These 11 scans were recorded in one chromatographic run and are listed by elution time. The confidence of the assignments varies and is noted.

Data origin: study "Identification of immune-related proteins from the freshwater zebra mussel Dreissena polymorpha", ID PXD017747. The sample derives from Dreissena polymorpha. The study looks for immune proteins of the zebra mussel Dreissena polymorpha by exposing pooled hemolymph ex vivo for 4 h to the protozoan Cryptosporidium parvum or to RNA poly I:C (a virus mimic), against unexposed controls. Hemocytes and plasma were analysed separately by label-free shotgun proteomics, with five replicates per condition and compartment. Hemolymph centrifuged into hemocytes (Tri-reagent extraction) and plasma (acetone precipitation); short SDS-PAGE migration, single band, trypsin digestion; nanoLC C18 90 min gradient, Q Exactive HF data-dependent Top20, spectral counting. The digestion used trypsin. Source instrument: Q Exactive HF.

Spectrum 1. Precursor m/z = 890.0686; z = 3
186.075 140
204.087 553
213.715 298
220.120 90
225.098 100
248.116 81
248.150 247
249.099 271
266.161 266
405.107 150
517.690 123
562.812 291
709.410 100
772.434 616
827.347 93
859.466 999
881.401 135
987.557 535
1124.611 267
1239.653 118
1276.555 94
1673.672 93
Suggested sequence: QHC[Carbamidomethyl]HSDDTAMVFN[Deamidated]HKSPVTGVGSR (0.55)
Observed mass: 2667.184 Da
Fragment ions:
225.098: HS internal
248.116: b(2)-H2O
249.099: b(2)-NH3
266.161: HK internal
517.690: b(9)-H2O++
562.812: y(11)++
772.434: y(8)
859.466: y(9)
987.557: y(10)
1124.611: y(11)
1239.653: y(12)

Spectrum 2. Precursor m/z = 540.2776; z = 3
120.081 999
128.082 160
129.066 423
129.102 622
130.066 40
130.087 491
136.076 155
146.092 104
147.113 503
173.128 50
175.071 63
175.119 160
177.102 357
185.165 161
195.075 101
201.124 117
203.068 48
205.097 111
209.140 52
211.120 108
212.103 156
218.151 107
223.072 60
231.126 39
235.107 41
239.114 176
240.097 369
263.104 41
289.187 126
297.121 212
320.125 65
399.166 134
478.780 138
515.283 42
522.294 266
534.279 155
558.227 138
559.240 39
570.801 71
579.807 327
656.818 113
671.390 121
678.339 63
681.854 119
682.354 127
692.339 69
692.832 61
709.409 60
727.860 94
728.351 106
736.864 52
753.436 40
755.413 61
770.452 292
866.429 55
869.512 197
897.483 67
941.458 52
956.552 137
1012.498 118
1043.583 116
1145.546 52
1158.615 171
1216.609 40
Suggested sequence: QQGFDSSVVRPEAAK (0.75)
Observed mass: 1617.811 Da
Fragment ions:
120.081: imm(F)
129.102: y(1)-H2O
130.087: y(1)-NH3
147.113: y(1)
175.071: SS internal
177.102: GF-CO internal
201.124: y(2)-NH3
203.068: DS internal
205.097: GF internal
218.151: y(2)
235.107: FD-CO internal
239.114: b(2)-H2O
240.097: b(2)-NH3
263.104: FD internal
289.187: y(3)
297.121: b(3)-NH3
320.125: GFD internal
478.780: y(9)++
515.283: y(5)
522.294: y(10)++
534.279: parent-H2O+++
558.227: b(5)-H2O
570.801: y(11)-H2O++
579.807: y(11)++
656.818: b(12)-H2O++
671.390: y(6)
681.854: y(13)++
682.354: y(13)++ isotope
692.339: b(13)-H2O++
692.832: b(13)-NH3++
727.860: b(14)-H2O++
728.351: b(14)-NH3++
736.864: b(14)++
770.452: y(7)
869.512: y(8)
956.552: y(9)
1043.583: y(10)
1158.615: y(11)

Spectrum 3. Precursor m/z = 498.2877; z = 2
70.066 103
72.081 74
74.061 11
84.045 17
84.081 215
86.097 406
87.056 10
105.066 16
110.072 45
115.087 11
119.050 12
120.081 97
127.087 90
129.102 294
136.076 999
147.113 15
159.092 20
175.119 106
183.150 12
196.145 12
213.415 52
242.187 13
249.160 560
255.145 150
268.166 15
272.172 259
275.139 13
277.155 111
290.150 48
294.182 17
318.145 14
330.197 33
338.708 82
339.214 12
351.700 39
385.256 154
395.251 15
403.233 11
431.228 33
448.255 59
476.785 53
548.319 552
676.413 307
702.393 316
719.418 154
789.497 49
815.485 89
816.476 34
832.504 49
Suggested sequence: YLK[Carbamyl]YLPR (0.80); alternatively [Carbamyl]-YLKYLPR (0.05)
The site of the modification is ambiguous.
Observed mass: 994.561 Da
Fragment ions under the best match:
70.066: imm(P)
86.097: imm(L/I)
136.076: imm(Y)
175.119: y(1)
249.160: a(2)
255.145: y(2)-NH3
272.172: y(2)
277.155: b(2)
351.700: y(5)-NH3++
385.256: y(3)
431.228: b(3)-NH3
448.255: b(3)
548.319: y(4)
702.393: y(5)-NH3
719.418: y(5)
815.485: y(6)-NH3
832.504: y(6)

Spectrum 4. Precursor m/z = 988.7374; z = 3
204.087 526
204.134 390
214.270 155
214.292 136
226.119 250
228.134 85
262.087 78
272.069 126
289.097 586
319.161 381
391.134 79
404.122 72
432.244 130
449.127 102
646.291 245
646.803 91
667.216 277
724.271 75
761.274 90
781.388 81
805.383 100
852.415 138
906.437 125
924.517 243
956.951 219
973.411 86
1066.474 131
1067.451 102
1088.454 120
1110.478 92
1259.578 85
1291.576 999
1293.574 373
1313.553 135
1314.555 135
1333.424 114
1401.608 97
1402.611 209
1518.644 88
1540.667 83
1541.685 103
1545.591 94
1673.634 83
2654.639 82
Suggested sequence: C[Carbamidomethyl]QC[Carbamidomethyl]DGSVTC[Carbamidomethyl]ENIVQPQC[Carbamidomethyl]TNC[Carbamidomethyl]VIDGK plus a sodium ion in place of a proton (+21.982 Da), site not determined (0.90)
Observed mass: 2963.190 Da
Fragment ions:
204.134: y(2)
226.119: QP internal
228.134: NI internal
262.087: TC[Carbamidomethyl] internal
272.069: b(2)-NH3
289.097: b(2)
319.161: y(3)
404.122: C[Carbamidomethyl]EN internal
432.244: y(4)
449.127: b(3)
646.291: y(11)++
761.274: PQC[Carbamidomethyl]TNC[Carbamidomethyl] internal
805.383: y(7)
906.437: y(8)
1066.474: y(9)
1291.576: y(11)
1333.424: b(11)
1545.591: b(13)
1673.634: b(14)

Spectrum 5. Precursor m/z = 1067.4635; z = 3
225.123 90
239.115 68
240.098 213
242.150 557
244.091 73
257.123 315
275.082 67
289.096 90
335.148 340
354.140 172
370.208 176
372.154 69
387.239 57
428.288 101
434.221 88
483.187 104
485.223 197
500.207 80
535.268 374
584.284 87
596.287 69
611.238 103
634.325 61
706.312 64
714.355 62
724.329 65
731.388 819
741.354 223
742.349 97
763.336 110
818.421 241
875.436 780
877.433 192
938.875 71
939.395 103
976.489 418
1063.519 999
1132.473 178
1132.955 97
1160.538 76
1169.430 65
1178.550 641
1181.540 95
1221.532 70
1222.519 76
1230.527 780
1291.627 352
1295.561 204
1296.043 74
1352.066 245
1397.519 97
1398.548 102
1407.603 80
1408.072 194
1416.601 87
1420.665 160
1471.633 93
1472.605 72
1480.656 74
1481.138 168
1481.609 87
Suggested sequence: LQQQNEPVC[Carbamidomethyl]QVC[Carbamidomethyl]NC[Carbamidomethyl]ELDSTGSPVTVC[Carbamidomethyl]R + a sodium ion in place of a proton (+21.982 Da) (site open) (0.90)
Observed mass: 3199.369 Da
Fragment ions:
225.123: b(2)-NH3
242.150: b(2)
244.091: NE internal
257.123: QQ internal
275.082: C[Carbamidomethyl]N internal
289.096: C[Carbamidomethyl]Q internal
335.148: y(2)
354.140: QNE-H2O internal
370.208: b(3)
372.154: QNE internal
434.221: y(3)
500.207: QQNE internal
535.268: y(4)
584.284: PVC[Carbamidomethyl]QV internal
634.325: y(5)
714.355: y(6)-NH3
724.329: b(6)-NH3
731.388: y(6)
741.354: b(6)
818.421: y(7)
875.436: y(8)
938.875: y(16)++
976.489: y(9)
1063.519: y(10)
1132.473: y(19)++
1160.538: y(11)-H2O
1178.550: y(11)
1221.532: y(21)-H2O++
1230.527: y(21)++
1291.627: y(12)
1352.066: y(23)++
1407.603: y(24)-NH3++
1471.633: y(25)-NH3++

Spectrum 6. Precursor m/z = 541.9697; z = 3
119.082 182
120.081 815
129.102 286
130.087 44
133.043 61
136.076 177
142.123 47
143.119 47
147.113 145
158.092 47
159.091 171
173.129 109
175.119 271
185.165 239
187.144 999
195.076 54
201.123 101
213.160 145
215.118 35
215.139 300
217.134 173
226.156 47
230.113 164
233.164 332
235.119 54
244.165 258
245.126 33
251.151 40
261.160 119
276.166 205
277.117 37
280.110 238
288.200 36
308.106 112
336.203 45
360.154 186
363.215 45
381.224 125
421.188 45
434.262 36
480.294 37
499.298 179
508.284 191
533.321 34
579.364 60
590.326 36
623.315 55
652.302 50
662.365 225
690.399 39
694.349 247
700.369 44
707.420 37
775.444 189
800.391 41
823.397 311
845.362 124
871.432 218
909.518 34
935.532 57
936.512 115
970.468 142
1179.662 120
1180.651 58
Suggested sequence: TITQPFDLQVVHPK with an M+1 precursor (0.99)
Elemental formula: C75H119N19O21; Share of listed intensity explained: 40%; Cleavages seen: 9 of 13; Observed mass: 1622.887 Da (M+1 peak)
Fragment ions:
120.081: imm(F)
129.102: y(1)-H2O
130.087: y(1)-NH3
147.113: y(1)
187.144: a(2)
215.139: b(2)
226.156: y(2)-H2O
244.165: y(2)
336.203: VVH internal
360.154: PFD internal
363.215: y(3)-H2O
381.224: y(3)
480.294: y(4)
579.364: y(5)
590.326: y(10)++
690.399: y(6)-NH3
700.369: PFDLQV internal
707.420: y(6)
935.532: y(8)
1179.662: y(10)

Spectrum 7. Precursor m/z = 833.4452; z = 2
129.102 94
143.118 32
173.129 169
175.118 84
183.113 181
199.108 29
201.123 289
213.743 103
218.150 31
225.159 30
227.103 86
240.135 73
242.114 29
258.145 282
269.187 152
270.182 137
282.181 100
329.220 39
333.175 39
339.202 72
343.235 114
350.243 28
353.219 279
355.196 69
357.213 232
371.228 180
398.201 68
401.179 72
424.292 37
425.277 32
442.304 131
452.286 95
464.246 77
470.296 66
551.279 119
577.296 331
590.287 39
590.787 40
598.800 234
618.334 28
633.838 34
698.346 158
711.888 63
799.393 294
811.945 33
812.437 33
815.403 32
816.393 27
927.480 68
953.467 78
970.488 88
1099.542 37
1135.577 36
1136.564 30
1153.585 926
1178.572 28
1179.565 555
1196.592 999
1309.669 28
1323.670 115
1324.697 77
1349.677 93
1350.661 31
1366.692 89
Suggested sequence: VTVGLPEK[Carbamyl]TFSSTTR (0.90)
Elemental formula: C72H120N20O25; Share of listed intensity explained: 64%; Cleavages seen: 11 of 14; Observed mass: 1664.876 Da
Fragment ions:
173.129: a(2)
175.118: y(1)
183.113: b(2)-H2O
199.108: PE-CO internal
201.123: b(2)
227.103: PE internal
240.135: TVG-H2O internal
258.145: TVG internal
270.182: VGL internal
282.181: b(3)-H2O
329.220: a(4)
339.202: b(4)-H2O
357.213: b(4)
371.228: TVGL internal
398.201: PEK[Carbamyl] internal
442.304: a(5)
452.286: b(5)-H2O
464.246: y(4)
470.296: b(5)
551.279: y(5)
590.287: y(10)-NH3++
590.787: y(10)-NH3++ isotope
598.800: y(10)++
698.346: y(6)
799.393: y(7)
953.467: y(8)-NH3
970.488: y(8)
1099.542: y(9)
1178.572: y(10)-H2O
1179.565: y(10)-NH3
1196.592: y(10)
1309.669: y(11)
1349.677: y(12)-NH3
1366.692: y(12)

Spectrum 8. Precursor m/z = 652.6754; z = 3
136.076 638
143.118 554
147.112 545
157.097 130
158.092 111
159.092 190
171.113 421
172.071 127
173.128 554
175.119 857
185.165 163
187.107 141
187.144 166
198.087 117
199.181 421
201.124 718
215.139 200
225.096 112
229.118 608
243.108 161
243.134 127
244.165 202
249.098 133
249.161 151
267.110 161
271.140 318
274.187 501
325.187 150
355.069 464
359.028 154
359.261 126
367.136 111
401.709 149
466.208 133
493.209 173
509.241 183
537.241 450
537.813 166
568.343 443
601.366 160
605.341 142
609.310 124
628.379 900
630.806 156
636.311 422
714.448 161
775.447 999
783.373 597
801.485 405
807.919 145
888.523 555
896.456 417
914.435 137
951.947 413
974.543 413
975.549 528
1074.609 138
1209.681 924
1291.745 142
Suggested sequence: VGNAGSNFPSHIFPSLVGR (0.90)
Elemental formula: C88H134N26O25; Share of listed intensity explained: 27%; Cleavages seen: 8 of 18; Observed mass: 1955.004 Da
Fragment ions:
157.097: b(2)
158.092: y(1)-NH3
175.119: y(1)
243.108: GNA internal
271.140: b(3)
605.341: y(11)++
628.379: y(6)
775.447: y(7)
807.919: y(15)++
888.523: y(8)
1209.681: y(11)

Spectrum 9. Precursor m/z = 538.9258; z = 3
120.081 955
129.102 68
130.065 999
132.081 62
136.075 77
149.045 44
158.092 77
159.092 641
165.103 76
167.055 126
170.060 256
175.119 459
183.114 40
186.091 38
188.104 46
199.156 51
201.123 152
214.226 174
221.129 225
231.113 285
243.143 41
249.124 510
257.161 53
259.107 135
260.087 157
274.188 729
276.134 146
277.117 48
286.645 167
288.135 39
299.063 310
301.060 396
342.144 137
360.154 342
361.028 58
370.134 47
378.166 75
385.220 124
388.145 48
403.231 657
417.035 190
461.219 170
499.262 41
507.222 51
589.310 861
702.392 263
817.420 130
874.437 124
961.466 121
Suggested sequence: EFTFQSGDLWEVR with an M+1 precursor (0.99)
Elemental formula: C74H104N18O23; Share of listed intensity explained: 62%; Cleavages seen: 10 of 12; Observed mass: 1613.756 Da (M+1 peak)
Fragment ions:
120.081: imm(F)
158.092: y(1)-NH3
159.092: imm(W)
175.119: y(1)
249.124: a(2)
257.161: y(2)-NH3
259.107: b(2)-H2O
260.087: SGD internal
274.188: y(2)
276.134: FQ internal
277.117: b(2)
286.645: y(4)-NH3++
360.154: b(3)-H2O
378.166: b(3)
385.220: y(3)-H2O
388.145: QSGD internal
403.231: y(3)
507.222: b(4)-H2O
589.310: y(4)
702.392: y(5)
817.420: y(6)
874.437: y(7)
961.466: y(8)

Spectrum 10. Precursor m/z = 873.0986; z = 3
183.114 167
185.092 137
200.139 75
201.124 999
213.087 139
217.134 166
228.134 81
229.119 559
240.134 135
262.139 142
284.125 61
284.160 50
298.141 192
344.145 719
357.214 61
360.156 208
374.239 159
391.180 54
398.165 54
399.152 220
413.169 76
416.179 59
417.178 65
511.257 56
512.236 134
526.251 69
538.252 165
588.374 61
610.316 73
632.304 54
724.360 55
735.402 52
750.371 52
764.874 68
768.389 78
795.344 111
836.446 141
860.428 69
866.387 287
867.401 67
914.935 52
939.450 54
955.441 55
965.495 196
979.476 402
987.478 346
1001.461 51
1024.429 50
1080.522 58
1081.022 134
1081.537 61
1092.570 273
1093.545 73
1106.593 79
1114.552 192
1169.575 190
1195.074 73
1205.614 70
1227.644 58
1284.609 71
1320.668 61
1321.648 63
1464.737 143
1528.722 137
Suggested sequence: QTADIVGTVTTPFDGFETM[Oxidation]TLNLK with an M+2 precursor (0.90)
Elemental formula: C115H183N27O40S; Share of listed intensity explained: 27%; Cleavages seen: 9 of 23; Observed mass: 2616.274 Da (M+2 peak)
Fragment ions:
213.087: b(2)-NH3
284.125: b(3)-NH3
357.214: y(3)-NH3
360.156: PFD internal
374.239: y(3)
398.165: b(4)-H2O
399.152: b(4)-NH3
416.179: b(4)
417.178: PFDG internal
511.257: b(5)-H2O
512.236: b(5)-NH3
588.374: y(5)
610.316: b(6)-H2O
735.402: y(6)
764.874: y(13)++
768.389: b(8)-H2O
836.446: y(7)
965.495: y(8)
1169.575: y(10)
1284.609: y(11)
1464.737: y(13)-CH4SO
1528.722: y(13)

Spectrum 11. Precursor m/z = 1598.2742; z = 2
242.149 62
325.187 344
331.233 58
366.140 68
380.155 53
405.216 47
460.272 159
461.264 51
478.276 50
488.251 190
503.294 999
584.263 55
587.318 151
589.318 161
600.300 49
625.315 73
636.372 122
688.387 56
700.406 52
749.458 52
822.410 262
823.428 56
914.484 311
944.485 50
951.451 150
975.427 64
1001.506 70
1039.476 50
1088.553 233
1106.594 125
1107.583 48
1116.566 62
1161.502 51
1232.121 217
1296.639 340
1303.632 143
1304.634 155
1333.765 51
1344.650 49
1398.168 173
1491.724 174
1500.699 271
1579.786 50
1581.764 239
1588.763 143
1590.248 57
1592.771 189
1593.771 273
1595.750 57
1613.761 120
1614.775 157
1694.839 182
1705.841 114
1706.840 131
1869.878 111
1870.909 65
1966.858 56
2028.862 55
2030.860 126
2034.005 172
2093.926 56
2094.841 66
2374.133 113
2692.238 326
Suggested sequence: IASESDESRWPLEIPYQIEEGFDASGIR with an M+1 precursor (0.90)
Elemental formula: C141H212N36O49; Share of listed intensity explained: 48%; Cleavages seen: 9 of 27; Observed mass: 3194.534 Da (M+1 peak)
Fragment ions:
242.149: QI internal
405.216: YQI internal
503.294: y(5)
600.300: y(6)-H2O
822.410: y(8)
951.451: y(9)
975.427: b(9)
1161.502: b(10)
1232.121: y(21)++
1296.639: y(22)++
1303.632: y(12)-H2O
1304.634: y(12)-H2O isotope
1500.699: b(13)
1581.764: y(14)
1588.763: parent-H2O++
1595.750: b(14)-H2O
1613.761: b(14)
1614.775: b(14) isotope
1694.839: y(15)
2034.005: y(18)
2692.238: b(23)